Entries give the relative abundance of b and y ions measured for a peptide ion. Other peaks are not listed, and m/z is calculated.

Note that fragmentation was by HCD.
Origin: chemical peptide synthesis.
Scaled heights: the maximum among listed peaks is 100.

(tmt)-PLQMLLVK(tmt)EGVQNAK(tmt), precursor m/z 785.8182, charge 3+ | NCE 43
376.28 100 y1
440.31 35 b2
447.31 25 y2
561.36 24 y3
568.37 54 b3
666.41 8 y8^2
689.41 20 y4
691.45 7 b8^2
699.41 40 b4
715.94 3 y9^2
755.98 8 b9^2
772.48 6 y10^2
784.49 21 b10^2
812.49 36 b5
834.02 3 b11^2
845.50 20 y6
894.54 4 y12^2
898.05 4 b12^2
925.57 26 b6
974.55 14 y7
1024.64 14 b7
1331.80 4 y8

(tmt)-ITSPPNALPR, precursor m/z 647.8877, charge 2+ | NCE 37
175.12 25 y1
272.17 31 y2
343.25 44 b1
385.26 6 y3
444.30 31 b2
531.33 66 b3
667.39 11 y6
764.44 59 y7
839.48 28 b6
851.47 34 y8
910.52 46 b7
952.52 100 y9
1023.60 23 b8

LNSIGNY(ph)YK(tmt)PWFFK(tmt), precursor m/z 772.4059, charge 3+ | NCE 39
228.13 61 b2
315.17 57 b3
376.28 67 y1
477.28 6 y5^2
485.27 2 b5
523.34 56 y2
655.90 41 y6^2
670.41 58 y3
737.44 24 y7^2
856.49 18 y4
858.95 9 y8^2
915.97 11 y9^2
944.48 54 y10^2
953.54 100 y5
1001.03 4 y11^2
1044.54 7 y12^2

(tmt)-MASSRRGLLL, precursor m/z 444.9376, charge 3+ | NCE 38
132.10 100 y1
245.19 38 y2
361.21 38 b1
381.71 12 b5^2
407.77 6 y7^2
432.25 50 b2
459.76 6 b6^2
486.80 31 y9^2
488.27 12 b7^2
519.28 19 b3
544.81 19 b8^2
571.39 12 y5
601.36 6 b9^2
606.31 6 b4